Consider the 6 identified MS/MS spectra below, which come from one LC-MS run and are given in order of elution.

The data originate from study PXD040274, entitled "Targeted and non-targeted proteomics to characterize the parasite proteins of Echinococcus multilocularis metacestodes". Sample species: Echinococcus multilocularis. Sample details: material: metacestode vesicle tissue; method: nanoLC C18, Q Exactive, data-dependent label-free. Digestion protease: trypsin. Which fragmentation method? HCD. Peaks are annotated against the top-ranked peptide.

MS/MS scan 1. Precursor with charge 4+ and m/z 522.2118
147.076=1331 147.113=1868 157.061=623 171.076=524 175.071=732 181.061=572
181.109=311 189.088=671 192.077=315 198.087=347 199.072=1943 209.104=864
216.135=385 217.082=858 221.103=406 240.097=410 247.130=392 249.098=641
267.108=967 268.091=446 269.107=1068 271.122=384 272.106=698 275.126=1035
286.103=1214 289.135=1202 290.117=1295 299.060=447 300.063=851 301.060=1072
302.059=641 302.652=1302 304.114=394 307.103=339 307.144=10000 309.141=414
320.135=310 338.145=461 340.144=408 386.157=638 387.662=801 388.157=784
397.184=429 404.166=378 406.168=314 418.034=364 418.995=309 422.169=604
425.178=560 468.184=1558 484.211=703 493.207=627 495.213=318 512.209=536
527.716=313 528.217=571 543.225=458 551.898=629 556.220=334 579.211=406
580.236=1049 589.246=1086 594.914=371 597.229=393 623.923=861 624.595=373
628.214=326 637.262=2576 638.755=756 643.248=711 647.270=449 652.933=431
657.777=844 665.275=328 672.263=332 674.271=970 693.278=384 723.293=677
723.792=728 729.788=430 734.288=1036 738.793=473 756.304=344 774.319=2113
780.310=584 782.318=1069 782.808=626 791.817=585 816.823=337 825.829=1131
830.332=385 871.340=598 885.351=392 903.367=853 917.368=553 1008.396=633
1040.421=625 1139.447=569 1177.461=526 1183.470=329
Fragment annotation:
- 147.113: y1 +K
- 307.144: y2 +C(+57.02)
- 422.169: y3 +D
- 493.207: y4 +A
- 580.236: y5 +S
- 637.262: y6 +G
- 774.319: y7 +H
- 387.662: y7^2
- 903.367: y8 +E
- 1040.421: y9 +H
- 589.246: y10^2 +H
- 657.777: y11^2 +H
- 723.293: y12^2 +M
- 791.817: y13^2 +H
- 528.217: y13^3
- 551.898: y14^3 +A
- 594.914: y15^3 +E
- 623.923: y16^3 +S
- 652.933: y17^3 +S
- 217.082: b2 +(+42.01)-SS
- 304.114: b3 +S
- 1183.470: b10
- 289.135: y2-18
- 290.117: y2-17
- 756.304: y7-18
- 885.351: y8-18
- 199.072: b2-18
- 286.103: b3-18
- 189.088: a2
- 147.076: int(SS-28)
- 157.061: int(SS-18)
- 175.071: int(SS)
- 181.109: int(AH-28)
- 209.104: int(AH)
- 247.130: int(HH-28)
- 249.098: int(HE-18)
- 267.108: int(HE)
- 269.107: int(HM)
- 275.126: int(HH)
- 320.135: int(EAH-18)
- 338.145: int(EAH)
- 340.144: int(AHM)
- 386.157: int(HHE-18)
- 404.166: int(HHE)
- 406.168: int(HMH)
- 425.178: int(SEAH)
- 543.225: int(HMHH)
- 723.792: y12^2 isotope
Possible sequences: {"(+42.01)-SSSEAHMHHHEHGSADC(+57.02)K": "very strong"}
Molecular formula: C82H120N30O31S2
Bonds covered: 17 of 17
Neutral mass: 2084.818 Da

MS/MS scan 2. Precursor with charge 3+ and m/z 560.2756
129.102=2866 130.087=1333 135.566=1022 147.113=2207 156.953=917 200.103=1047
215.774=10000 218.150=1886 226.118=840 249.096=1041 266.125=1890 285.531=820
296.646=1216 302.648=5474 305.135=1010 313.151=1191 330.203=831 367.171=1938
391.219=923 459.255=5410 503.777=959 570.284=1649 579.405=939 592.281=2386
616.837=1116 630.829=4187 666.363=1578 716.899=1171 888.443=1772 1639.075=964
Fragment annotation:
- 147.113: y1 +K
- 459.255: y4 +PSQ
- 888.443: y8
- 266.125: b2 +HQ
- 367.171: b3 +T
- 592.281: b5 +PQ
- 296.646: b5^2
- 129.102: y1-18
- 130.087: y1-17
- 570.284: y5-17
- 249.096: b2-17
- 313.151: int(QPS)
Possible sequences: {"HQTPQAQTAEQPSQK": "strong"}
Molecular formula: C69H111N23O26
Bonds covered: 6 of 14
Neutral mass: 1677.805 Da

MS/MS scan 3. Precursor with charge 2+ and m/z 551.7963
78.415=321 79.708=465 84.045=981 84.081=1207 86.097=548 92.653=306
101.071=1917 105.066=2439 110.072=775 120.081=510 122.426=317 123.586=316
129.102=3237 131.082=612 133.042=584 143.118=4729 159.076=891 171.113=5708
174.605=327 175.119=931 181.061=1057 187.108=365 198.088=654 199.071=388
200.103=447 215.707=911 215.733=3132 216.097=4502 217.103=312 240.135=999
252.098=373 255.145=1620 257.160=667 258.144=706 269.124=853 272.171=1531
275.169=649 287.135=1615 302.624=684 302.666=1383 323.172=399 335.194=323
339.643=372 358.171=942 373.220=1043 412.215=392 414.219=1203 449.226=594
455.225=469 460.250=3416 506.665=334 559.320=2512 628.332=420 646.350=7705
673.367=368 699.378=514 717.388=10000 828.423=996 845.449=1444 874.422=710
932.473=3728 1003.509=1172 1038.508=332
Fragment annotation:
- 175.119: y1 +R
- 272.171: y2 +P
- 373.220: y3 +T
- 460.250: y4 +S
- 559.320: y5 +V
- 646.350: y6 +S
- 717.388: y7 +A
- 845.449: y8 +Q
- 932.473: y9 +S
- 1003.509: y10 +A
- 171.113: b2 +VA
- 258.144: b3 +S
- 255.145: y2-17
- 628.332: y6-18
- 699.378: y7-18
- 828.423: y8-17
- 414.219: y8-18^2
- 240.135: b3-18
- 143.118: a2
- 131.082: int(AS-28)
- 159.076: int(AS)
- 187.108: int(SV)
- 198.088: int(SQ-18)
- 200.103: int(QA)
- 216.097: int(SQ)
- 269.124: int(ASQ-18)
- 287.135: int(ASQ)
- 358.171: int(ASQA)
- 84.045: imm. Q-17
- 101.071: imm. Q
Possible sequences: {"VASQASVSTPR": "very strong"}
Molecular formula: C45H79N15O17
Bonds covered: 10 of 10
Neutral mass: 1101.578 Da

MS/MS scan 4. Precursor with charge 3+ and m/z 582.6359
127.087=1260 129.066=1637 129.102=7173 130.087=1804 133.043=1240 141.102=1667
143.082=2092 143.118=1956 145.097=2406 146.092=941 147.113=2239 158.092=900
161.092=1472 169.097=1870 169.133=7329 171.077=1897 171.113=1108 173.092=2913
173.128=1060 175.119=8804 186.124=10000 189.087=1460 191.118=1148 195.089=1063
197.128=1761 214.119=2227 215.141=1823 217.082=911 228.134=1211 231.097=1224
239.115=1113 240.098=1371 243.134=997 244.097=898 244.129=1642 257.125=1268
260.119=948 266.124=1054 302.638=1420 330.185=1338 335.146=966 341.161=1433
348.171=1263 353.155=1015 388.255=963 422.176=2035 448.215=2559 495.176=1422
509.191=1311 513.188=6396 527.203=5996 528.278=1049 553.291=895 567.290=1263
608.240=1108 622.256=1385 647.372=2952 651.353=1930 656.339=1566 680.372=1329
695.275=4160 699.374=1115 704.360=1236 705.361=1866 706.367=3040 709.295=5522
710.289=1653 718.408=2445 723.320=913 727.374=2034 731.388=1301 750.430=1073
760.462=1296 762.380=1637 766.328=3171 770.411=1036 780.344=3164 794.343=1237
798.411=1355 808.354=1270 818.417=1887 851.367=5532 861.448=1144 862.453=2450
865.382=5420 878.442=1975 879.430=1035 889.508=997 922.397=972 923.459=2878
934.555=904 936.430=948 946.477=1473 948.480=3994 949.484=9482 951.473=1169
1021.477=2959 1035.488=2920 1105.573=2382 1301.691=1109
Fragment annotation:
- 147.113: y1 +K
- 647.372: y6
- 760.462: y7 +L
- 1105.573: y10 +SEE
- 553.291: y10^2
- 1301.691: y12 +PV
- 651.353: y12^2
- 189.087: b2 +ST
- 129.102: y1-18
- 130.087: y1-17
- 770.411: y14-18^2
- 171.077: b2-18
- 161.092: a2
Possible sequences: {"STQQPVSEELSADKVK": "strong"}
Molecular formula: C73H124N20O29
Bonds covered: 6 of 15
Neutral mass: 1744.886 Da

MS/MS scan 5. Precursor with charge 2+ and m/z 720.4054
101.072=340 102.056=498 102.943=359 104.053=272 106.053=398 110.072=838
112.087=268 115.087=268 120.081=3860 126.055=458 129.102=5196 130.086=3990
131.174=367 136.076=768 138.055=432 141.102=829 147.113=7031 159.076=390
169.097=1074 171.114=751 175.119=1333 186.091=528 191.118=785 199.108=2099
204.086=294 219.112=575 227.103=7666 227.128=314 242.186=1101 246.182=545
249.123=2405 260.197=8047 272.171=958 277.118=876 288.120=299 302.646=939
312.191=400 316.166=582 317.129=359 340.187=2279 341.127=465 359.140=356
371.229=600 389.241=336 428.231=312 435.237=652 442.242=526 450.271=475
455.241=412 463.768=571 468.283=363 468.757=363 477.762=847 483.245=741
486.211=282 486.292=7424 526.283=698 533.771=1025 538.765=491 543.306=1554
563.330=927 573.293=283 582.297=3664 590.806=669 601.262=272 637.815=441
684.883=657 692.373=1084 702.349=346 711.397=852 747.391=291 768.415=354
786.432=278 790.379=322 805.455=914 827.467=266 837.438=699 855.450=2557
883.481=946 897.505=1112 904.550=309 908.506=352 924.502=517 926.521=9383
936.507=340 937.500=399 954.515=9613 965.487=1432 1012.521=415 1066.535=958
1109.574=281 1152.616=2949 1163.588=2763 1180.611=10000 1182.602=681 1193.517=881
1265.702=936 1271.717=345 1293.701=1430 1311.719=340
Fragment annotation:
- 147.113: y1 +K
- 260.197: y2 +I
- 389.241: y3 +E
- 486.292: y4 +P
- 897.505: y9
- 1271.717: y12 +FAR
- 684.883: y13^2 +P
- 169.097: b2 +AP
- 316.166: b3 +F
- 543.306: b5 +AR
- 711.397: b7 +PA
- 768.415: b8 +G
- 855.450: b9 +S
- 428.231: b9^2
- 954.515: b10 +V
- 477.762: b10^2
- 526.283: b11^2 +P
- 1180.611: b12 +E
- 590.806: b12^2
- 1293.701: b13 +I
- 129.102: y1-18
- 130.086: y1-17
- 242.186: y2-18
- 371.229: y3-18
- 468.283: y4-18
- 837.438: b9-18
- 936.507: b10-18
- 937.500: b10-17
- 468.757: b10-18^2
- 1163.588: b12-17
- 582.297: b12-17^2
- 141.102: a2
- 926.521: a10
- 1152.616: a12
- 1265.702: a13
- 191.118: int(FA-28)
- 199.108: int(PE-28)
- 219.112: int(FA)
- 227.103: int(PE)
- 340.187: int(PEI)
- 102.056: imm. E
- 112.087: imm. R-17
- 120.081: imm. F
Possible sequences: {"APFARPAGSVPEIK": "very strong"}
Molecular formula: C66H106N18O18
Bonds covered: 11 of 13
Neutral mass: 1438.796 Da

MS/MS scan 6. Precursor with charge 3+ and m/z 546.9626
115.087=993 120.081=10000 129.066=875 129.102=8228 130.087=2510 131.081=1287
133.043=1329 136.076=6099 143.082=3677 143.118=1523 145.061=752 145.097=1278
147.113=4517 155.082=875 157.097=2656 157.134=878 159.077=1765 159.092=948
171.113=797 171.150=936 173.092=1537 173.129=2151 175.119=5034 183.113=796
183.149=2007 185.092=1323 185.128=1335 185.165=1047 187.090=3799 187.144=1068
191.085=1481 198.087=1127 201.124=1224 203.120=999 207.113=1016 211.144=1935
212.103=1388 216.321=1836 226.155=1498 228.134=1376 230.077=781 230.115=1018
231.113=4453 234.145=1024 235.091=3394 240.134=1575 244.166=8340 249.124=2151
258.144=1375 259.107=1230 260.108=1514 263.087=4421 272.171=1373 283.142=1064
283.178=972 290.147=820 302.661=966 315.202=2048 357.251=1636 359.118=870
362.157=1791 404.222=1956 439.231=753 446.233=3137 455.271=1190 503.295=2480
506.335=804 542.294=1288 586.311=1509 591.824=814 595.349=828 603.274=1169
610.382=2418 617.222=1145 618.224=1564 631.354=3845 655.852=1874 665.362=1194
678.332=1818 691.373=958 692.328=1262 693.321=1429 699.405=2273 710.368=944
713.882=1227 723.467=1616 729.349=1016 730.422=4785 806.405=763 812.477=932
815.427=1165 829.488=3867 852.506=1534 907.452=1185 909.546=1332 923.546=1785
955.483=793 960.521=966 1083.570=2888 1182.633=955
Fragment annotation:
- 147.113: y1 +K
- 610.382: y5
- 723.467: y6 +I
- 852.506: y7 +E
- 923.546: y8 +A
- 1083.570: y9 +C(+57.02)
- 542.294: y9^2
- 1182.633: y10 +V
- 591.824: y10^2
- 655.852: y12^2 +GA
- 691.373: y13^2 +A
- 157.097: b2 +VG
- 258.144: b3 +T
- 130.087: y1-17
- 240.134: b3-18
- 439.231: b6-18
- 129.102: a2
- 133.043: imm. C(cam)
Possible sequences: {"VGTAGAVC(+57.02)AEIGHLRK": "very strong"}
Molecular formula: C69H119N23O21S
Bonds covered: 10 of 15
Neutral mass: 1637.866 Da